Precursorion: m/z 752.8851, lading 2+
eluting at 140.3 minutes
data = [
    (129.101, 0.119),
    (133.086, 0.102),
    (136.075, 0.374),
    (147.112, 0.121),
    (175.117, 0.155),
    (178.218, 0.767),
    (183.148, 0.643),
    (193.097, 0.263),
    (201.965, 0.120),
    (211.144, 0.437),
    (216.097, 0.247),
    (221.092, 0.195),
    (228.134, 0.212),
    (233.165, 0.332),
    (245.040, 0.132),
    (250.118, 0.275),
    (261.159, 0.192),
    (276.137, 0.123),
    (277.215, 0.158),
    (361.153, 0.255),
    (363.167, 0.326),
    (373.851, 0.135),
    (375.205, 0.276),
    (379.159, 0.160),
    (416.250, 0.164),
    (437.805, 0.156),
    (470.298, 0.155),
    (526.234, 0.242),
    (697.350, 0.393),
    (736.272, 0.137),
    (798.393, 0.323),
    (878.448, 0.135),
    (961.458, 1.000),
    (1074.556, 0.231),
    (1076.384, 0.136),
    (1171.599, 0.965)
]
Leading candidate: GYIPIYTPFFMR
Confidence: very high
Elemental formula: C75H105N15O16S | Precursor error: -1.9 ppm | Share of listed intensity explained: 38% | Cleavages seen: 7 of 11 | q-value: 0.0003 | Protein's organism: Homo sapiens | Residues the ladder does not order: G1-Y2, P8-M11
Peaks accounted for: 175.117 y1+, 697.350 y5+, 798.393 y6+, 961.458 y7+, 1074.556 y8+, 1171.599 y9+, 221.092 b2+, 193.097 a2+, 136.075 imm Y

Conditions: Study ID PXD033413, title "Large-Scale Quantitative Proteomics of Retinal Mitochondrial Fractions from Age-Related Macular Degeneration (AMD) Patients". Organism(s): Homo sapiens. The protein sample was treated with trypsin for digestion. MS/MS acquired on Orbitrap Fusion Lumos.